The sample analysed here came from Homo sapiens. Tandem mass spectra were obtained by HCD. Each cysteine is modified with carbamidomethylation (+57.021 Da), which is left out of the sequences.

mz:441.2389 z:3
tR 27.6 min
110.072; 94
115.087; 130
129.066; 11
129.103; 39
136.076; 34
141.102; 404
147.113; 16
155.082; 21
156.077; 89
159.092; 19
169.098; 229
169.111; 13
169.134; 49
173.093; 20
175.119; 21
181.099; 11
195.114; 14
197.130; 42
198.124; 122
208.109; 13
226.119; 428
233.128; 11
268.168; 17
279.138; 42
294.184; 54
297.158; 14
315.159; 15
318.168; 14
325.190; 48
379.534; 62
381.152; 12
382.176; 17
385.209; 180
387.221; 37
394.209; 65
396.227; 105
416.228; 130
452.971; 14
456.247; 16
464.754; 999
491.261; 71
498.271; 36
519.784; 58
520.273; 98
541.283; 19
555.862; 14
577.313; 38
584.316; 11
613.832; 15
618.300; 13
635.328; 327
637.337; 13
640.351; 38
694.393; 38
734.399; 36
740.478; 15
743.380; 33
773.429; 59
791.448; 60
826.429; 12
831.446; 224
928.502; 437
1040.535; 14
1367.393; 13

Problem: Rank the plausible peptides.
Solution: PAPQPPVPRPEH
How sure: 0.99

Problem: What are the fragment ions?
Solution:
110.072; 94 [immonium H]
115.087; 130 [unknown]
129.066; 11 [unknown]
129.103; 39 [unknown]
136.076; 34 [unknown]
141.102; 404 [a2]
147.113; 16 [unknown]
155.082; 21 [unknown]
156.077; 89 [y1]
159.092; 19 [unknown]
169.098; 229 [b2]
169.111; 13 [unknown]
169.134; 49 [internal PV-CO]
173.093; 20 [unknown]
175.119; 21 [unknown]
181.099; 11 [unknown]
195.114; 14 [internal PP]
197.130; 42 [internal PV]
198.124; 122 [internal PQ-CO]
208.109; 13 [unknown]
226.119; 428 [internal PQ]
233.128; 11 [unknown]
268.168; 17 [unknown]
279.138; 42 [unknown]
294.184; 54 [internal PPV]
297.158; 14 [internal APQ]
315.159; 15 [unknown]
318.168; 14 [y5++]
325.190; 48 [unknown]
379.534; 62 [unknown]
381.152; 12 [unknown]
382.176; 17 [y3]
385.209; 180 [y10+++]
387.221; 37 [unknown]
394.209; 65 [b4]
396.227; 105 [unknown]
416.228; 130 [y7++]
452.971; 14 [unknown]
456.247; 16 [unknown]
464.754; 999 [y8++]
491.261; 71 [b5]
498.271; 36 [unknown]
519.784; 58 [y9-H2O++]
520.273; 98 [unknown]
541.283; 19 [unknown]
555.862; 14 [unknown]
577.313; 38 [y10++]
584.316; 11 [unknown]
613.832; 15 [unknown]
618.300; 13 [y5-NH3]
635.328; 327 [y5]
637.337; 13 [unknown]
640.351; 38 [unknown]
694.393; 38 [unknown]
734.399; 36 [y6]
740.478; 15 [unknown]
743.380; 33 [unknown]
773.429; 59 [unknown]
791.448; 60 [unknown]
826.429; 12 [unknown]
831.446; 224 [y7]
928.502; 437 [y8]
1040.535; 14 [unknown]
1367.393; 13 [unknown]